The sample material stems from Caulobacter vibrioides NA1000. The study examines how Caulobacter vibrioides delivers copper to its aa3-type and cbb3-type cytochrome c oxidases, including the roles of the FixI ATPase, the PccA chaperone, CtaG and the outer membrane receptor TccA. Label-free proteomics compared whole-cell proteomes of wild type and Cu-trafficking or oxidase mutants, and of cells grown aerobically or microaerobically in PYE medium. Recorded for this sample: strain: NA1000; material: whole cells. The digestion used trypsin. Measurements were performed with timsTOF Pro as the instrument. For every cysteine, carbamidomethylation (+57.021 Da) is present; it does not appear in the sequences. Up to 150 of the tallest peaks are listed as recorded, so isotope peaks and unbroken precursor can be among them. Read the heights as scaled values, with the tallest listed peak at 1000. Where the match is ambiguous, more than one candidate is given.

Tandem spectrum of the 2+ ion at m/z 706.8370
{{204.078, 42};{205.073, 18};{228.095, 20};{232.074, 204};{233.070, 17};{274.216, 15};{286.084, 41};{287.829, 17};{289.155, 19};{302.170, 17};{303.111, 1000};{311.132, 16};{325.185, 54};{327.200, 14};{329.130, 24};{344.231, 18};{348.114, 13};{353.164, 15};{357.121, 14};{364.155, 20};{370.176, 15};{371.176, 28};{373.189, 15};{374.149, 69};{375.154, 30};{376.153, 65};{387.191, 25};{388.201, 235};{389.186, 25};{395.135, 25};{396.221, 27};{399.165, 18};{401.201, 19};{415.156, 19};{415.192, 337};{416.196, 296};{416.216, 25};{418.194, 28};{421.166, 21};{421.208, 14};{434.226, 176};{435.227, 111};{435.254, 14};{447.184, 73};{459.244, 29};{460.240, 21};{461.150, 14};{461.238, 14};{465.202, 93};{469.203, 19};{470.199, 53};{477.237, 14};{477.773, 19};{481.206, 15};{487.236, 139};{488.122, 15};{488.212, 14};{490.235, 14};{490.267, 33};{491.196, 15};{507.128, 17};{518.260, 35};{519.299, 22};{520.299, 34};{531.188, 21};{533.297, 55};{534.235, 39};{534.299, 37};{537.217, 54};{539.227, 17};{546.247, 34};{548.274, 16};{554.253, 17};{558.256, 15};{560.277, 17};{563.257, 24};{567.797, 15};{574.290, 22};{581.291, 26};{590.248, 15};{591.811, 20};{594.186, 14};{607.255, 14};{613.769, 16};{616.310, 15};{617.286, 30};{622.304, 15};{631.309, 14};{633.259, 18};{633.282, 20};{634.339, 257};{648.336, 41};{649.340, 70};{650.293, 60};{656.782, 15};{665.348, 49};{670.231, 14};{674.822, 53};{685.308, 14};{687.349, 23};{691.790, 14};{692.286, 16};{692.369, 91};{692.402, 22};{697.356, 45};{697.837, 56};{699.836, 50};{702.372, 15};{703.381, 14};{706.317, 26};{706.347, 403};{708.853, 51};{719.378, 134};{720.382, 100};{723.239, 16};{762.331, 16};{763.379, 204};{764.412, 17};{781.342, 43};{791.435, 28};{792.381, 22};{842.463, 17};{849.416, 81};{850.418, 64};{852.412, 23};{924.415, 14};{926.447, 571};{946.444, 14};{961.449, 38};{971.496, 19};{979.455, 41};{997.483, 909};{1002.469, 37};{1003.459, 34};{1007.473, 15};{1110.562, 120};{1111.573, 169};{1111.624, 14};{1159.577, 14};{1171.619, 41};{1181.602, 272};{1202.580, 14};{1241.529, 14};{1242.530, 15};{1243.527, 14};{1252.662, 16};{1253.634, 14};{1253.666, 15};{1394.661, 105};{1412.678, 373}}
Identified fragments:
434.226  y4
533.297  y5
634.339  y6
763.379  y7
926.447  y8
997.483  y9
1110.562  y10
1181.602  y11
1252.662  y12
232.074  b2
303.111  b3
487.236  b5
650.293  b6
979.455  b9
416.216  y4-H2O
373.189  y7-H2O²⁺
490.235  y9-H2O²⁺
961.449  b9-H2O
204.078  a2
622.304  a6
697.837  precursor-H2O²⁺
1412.678  precursor
302.170  internal TVT
327.200  internal AAIA
477.237  internal IAYE
435.227  y4 iso1
534.299  y5 iso1
1253.666  y12 iso1
Sequence: CAAIAYETVTDAK (99%)
Mods: only the fixed ones
Molecular formula: C60H97N15O22S
Calculated monoisotopic mass: 1411.6653 Da
Error: -4.2 ppm
Backbone bonds with an ion: 9 of 12
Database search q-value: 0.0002
Taxon: Caulobacter vibrioides
Order not shown by the fragments: T10-K13